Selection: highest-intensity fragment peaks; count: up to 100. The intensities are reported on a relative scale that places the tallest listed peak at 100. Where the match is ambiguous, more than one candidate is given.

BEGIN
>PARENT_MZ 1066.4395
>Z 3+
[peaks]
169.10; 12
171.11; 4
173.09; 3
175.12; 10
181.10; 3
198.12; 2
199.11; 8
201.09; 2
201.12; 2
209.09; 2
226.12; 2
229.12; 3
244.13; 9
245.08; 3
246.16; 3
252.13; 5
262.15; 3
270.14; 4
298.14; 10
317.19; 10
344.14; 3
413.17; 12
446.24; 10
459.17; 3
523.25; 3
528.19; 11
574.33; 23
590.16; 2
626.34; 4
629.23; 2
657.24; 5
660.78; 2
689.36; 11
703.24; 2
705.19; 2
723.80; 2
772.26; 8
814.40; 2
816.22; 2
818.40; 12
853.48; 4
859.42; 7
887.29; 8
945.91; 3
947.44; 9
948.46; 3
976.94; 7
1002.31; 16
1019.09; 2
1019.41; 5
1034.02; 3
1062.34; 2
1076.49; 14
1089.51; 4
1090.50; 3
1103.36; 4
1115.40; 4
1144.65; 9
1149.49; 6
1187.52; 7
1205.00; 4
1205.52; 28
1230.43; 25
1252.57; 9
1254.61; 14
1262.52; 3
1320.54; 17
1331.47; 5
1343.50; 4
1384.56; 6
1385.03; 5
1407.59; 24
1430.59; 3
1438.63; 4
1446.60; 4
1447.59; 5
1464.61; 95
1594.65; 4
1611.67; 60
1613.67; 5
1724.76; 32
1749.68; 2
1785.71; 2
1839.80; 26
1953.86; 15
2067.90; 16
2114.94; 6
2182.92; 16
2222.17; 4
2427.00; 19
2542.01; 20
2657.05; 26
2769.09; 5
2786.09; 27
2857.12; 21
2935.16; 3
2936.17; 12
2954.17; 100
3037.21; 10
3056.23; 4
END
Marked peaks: 175.12 [y1], 246.16 [y2], 317.19 [y3], 446.24 [y4], 574.33 [y5], 689.36 [y6], 818.40 [y7], 947.44 [y8], 1076.49 [y9], 1205.52 [y10], 1320.54 [y11], 660.78 [y11^2], 1407.59 [y12], 1464.61 [y13], 1611.67 [y14], 1724.76 [y15], 1839.80 [y16], 976.94 [y17^2], 2067.90 [y18], 2182.92 [y19], 1149.49 [y20^2], 2427.00 [y21], 2542.01 [y22], 2657.05 [y23], 2786.09 [y24], 2857.12 [y25], 2954.17 [y26], 1019.09 [y27^3], 244.13 [b3], 1187.52 [y10-18], 1446.60 [y13-18], 1447.59 [y13-17], 723.80 [y13-18^2], 1594.65 [y14-17], 1205.00 [y21-18^2], 1384.56 [y24-18^2], 1385.03 [y24-17^2], 2936.17 [y26-18], 3037.21 [y27-18], 226.12 [b3-18], 523.25 [b6-18], 169.10 [int(PA)], 171.11 [int(TP-28)], 173.09 [int(AT)], 181.10 [int(TP-18)], 199.11 [int(TP)], 201.09 [int(AE)], 201.12 [int(DI-28)], 229.12 [int(DI)], 245.08 [int(ED)], 252.13 [int(ATP-18)], 270.14 [int(ATP)], 298.14 [int(PAE)], 344.14 [int(DDI)], 413.17 [int(PAED)], 459.17 [int(DDDI)], 528.19 [int(PAEDD)], 657.24 [int(PAEDDE)]
Peptide candidates:
1. AATPAEDDEDDDIDLFGSDEEEEDKEAAR 0.99
Modified residues: none; Error: +0.1 ppm; Intensity explained: 79%; Cleavages seen: 27 of 28; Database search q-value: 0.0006; Neutral mass: 3196.297 Da; Residues whose order the peaks leave open: none

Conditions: The sample derives from Cricetulus griseus. Conditions of this sample: strain: CHO cells; material: cells; extract: membrane fraction. The peptides result from digestion with trypsin. The spectra were recorded on Q Exactive HF. The peak lists were processed by MaxQuant, which moves fragments of known charge to their 1+ m/z.